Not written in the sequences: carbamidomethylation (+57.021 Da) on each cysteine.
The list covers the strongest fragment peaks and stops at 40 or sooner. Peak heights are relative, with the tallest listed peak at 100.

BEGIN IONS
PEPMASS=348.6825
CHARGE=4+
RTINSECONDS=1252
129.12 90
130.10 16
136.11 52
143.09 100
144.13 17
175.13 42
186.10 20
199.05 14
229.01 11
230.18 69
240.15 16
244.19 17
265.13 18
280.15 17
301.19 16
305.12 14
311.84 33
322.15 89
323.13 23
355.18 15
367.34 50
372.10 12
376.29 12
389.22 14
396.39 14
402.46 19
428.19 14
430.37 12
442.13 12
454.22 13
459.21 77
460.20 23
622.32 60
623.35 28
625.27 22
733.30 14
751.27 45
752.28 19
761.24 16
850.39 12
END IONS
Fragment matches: y1 at 175.13, y2 at 322.15, y3 at 459.21, y3^2+ at 230.18, y4 at 622.32, y4^2+ at 311.84, y5 at 751.27, y5^2+ at 376.29, y6 at 850.39, b4 at 428.19, y2-NH3 at 305.12, y5-H2O at 733.30, y5-H2O^2+ at 367.34, a2 at 143.09, immonium Y at 136.11, y3 13C at 460.20, y5 13C at 752.28
Putative peptide: GLKENVEYHFR
Estimated confidence: 99%
Could also be: -
Formula: C63H94N18O18 | Theoretical neutral mass: 1390.6993 Da | Matched intensity: 62% | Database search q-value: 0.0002 | Protein match: Titin (TTN, Q8WZ42) | Protein positions: 31218-31228 | Species: Homo sapiens | Order not fixed by the main ion series: G1-E4

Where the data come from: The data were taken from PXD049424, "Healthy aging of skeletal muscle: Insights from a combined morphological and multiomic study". The sample originates from Homo sapiens. The sample: material: skeletal muscle biopsy; clinical group: healthy (no neuromuscular disorder); extract: whole tissue protein lysate, tryptic digest. The protease used was trypsin. Instrument and fragmentation method: Orbitrap Fusion Lumos, HCD. Fragment m/z values are accurate only to about 0.5.